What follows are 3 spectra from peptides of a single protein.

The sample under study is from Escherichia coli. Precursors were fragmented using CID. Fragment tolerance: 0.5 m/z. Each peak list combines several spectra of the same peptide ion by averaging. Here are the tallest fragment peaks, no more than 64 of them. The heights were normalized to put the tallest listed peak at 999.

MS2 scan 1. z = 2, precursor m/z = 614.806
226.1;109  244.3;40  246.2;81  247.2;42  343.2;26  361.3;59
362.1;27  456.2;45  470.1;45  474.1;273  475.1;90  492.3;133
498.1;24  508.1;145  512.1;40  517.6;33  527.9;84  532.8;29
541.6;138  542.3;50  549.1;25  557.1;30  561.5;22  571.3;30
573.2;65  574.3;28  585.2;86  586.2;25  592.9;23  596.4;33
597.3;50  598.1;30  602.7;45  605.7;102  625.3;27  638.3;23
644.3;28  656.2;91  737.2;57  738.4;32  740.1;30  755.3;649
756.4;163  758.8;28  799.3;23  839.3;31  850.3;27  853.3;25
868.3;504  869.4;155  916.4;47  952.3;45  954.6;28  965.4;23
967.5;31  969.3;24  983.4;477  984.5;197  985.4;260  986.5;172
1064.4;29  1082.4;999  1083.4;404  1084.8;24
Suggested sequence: DKPEDAVLDVQ
Chance of being right: 99%
Could also be: none close
Fragment ions: 226.1 [b2-H2O], 246.2 [y2], 456.2 [y4-H2O], 470.1 [b4], 474.1 [y4], 475.1 [y4 isotope], 492.3 [b9²⁺], 541.6 [b10²⁺], 573.2 [y5], 574.3 [y5 isotope], 585.2 [b5], 586.2 [b5 isotope], 605.7 [prec-H2O²⁺], 638.3 [b6-H2O], 644.3 [y6], 656.2 [b6], 737.2 [b7-H2O], 755.3 [b7], 756.4 [b7 isotope], 850.3 [b8-H2O], 868.3 [b8], 869.4 [b8 isotope], 965.4 [b9-H2O], 983.4 [b9], 984.5 [b9 isotope], 985.4 [y9], 986.5 [y9 isotope], 1064.4 [b10-H2O], 1082.4 [b10], 1083.4 [b10 isotope]

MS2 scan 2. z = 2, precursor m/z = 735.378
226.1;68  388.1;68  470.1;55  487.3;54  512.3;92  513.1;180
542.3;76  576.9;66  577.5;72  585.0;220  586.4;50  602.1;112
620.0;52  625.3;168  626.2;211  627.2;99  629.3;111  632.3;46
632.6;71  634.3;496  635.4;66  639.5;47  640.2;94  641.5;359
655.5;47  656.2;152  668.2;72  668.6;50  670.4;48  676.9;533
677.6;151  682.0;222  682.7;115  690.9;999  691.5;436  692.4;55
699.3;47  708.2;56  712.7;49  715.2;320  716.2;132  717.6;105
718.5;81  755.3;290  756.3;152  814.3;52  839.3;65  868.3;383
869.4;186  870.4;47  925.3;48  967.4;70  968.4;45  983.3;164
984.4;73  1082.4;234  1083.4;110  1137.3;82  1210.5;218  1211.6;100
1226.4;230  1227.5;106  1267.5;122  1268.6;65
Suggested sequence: DKPEDAVLDVQGIA
Chance of being right: 99%
Could also be: none close
Fragment ions: 226.1 [b2-H2O], 388.1 [y4], 487.3 [y5], 585.0 [b5], 602.1 [y6], 634.3 [b12²⁺], 656.2 [b6], 690.9 [b13²⁺], 715.2 [y7], 716.2 [y7 isotope], 755.3 [b7], 756.3 [b7 isotope], 814.3 [y8], 868.3 [b8], 869.4 [b8 isotope], 983.3 [b9], 984.4 [b9 isotope], 1082.4 [b10], 1083.4 [b10 isotope], 1210.5 [b11], 1211.6 [b11 isotope], 1226.4 [y12], 1227.5 [y12 isotope], 1267.5 [b12], 1268.6 [b12 isotope]

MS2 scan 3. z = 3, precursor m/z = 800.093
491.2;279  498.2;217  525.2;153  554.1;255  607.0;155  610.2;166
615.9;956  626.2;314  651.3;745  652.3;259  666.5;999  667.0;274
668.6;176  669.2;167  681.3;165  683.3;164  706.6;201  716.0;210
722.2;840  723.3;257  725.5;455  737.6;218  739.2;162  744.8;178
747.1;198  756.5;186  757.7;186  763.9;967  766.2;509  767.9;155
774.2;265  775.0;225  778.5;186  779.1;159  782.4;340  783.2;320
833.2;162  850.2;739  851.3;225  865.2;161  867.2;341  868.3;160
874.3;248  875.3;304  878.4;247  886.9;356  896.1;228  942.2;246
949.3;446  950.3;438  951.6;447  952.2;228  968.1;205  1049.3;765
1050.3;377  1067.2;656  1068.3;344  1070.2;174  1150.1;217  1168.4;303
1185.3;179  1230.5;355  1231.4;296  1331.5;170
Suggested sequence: AVLDVQGIATVTPAIVQAC[+57.0215]TQDK
Chance of being right: 99%
Could also be: none close
Fragment ions: 491.2 [y4], 498.2 [b5], 525.2 [b11-H2O²⁺], 615.9 [y11²⁺], 626.2 [b6], 651.3 [y5], 652.3 [y5 isotope], 666.5 [y12²⁺], 668.6 [b14²⁺], 683.3 [b7], 716.0 [y13²⁺], 722.2 [y6], 723.3 [y6 isotope], 725.5 [b15²⁺], 766.2 [y14²⁺], 833.2 [y7-NH3], 850.2 [y7], 851.3 [y7 isotope], 867.2 [b9], 868.3 [b9 isotope], 874.3 [b18²⁺], 886.9 [y17²⁺], 949.3 [y8], 1168.4 [b12], 1230.5 [y11], 1231.4 [y11 isotope], 1331.5 [y12]

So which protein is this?
Acid stress chaperone HdeA (hdeA, P0AES9).

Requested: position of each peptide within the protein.
DKPEDAVLDVQ (64-74), DKPEDAVLDVQGIA (64-77), AVLDVQGIATVTPAIVQACTQDK (69-91).

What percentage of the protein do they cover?
The peptides cover 28 of the 110 residues, i.e. 25%.